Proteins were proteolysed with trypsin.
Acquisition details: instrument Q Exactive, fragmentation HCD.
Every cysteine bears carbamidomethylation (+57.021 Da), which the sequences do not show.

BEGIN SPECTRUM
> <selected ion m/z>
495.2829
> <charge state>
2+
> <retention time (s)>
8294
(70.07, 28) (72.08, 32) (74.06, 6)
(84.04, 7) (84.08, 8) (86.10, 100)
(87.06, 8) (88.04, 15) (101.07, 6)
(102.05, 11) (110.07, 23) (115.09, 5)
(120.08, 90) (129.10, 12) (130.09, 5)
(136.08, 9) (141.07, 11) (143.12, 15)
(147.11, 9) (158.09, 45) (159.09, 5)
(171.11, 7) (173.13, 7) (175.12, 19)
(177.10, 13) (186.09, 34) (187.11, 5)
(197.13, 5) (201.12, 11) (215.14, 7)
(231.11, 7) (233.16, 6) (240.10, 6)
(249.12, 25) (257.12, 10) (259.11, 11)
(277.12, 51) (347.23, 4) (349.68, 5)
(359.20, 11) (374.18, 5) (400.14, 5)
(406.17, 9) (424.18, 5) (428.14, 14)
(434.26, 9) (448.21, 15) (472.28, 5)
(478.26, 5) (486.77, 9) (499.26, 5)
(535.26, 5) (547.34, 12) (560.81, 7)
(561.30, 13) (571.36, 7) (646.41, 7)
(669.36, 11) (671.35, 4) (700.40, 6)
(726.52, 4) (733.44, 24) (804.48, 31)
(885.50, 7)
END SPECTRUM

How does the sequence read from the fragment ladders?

Precursor m/z 495.2829 at 2+ works out to 988.551 Da neutral mass.

We read the y series from the C-terminus, starting from water plus a proton (19.018):
y1 147.11: +128.09 = K
y3 347.23: +200.12 = a gap that could be L/I + S, or T + V
y4 434.26: +87.03 = S
y5 547.34: +113.08 = L/I
y6 646.41: +99.07 = V
y7 733.44: +87.03 = S
y8 804.48: +71.04 = A
MH+ minus the last y ion: 185.08 = a gap that could be A + N, or G + Q

b series from the N-terminal end, starting value H+ (1.007):
b2 186.09: +185.08 = a gap that could be A + N, or G + Q
b3 257.12: +71.03 = A

Reading, N- to C-terminus: <gap 185.08>ASVLS<gap 200.12>K (unresolved stretches are given as masses). L = Leu or Ile.

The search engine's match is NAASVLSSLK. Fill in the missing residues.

The gap of 185.08 is NA, calculated 185.080.
The gap of 200.12 is SL, calculated 200.116.
Its calculated mass is 988.555 Da, and the precursor gives 988.551.

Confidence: very strong, 99%
Peak annotations:
immonium V: 72.08
immonium K-NH3: 84.08
immonium L/I: 86.10
a(1): 87.06
y(1)-H2O: 129.10
y(1)-NH3: 130.09
y(1): 147.11
a(2): 158.09
b(2): 186.09
b(3)-NH3: 240.10
b(3): 257.12
y(3): 347.23
y(4): 434.26
precursor-NH3²⁺: 486.77
y(5): 547.34
y(6): 646.41
y(7): 733.44
y(8): 804.48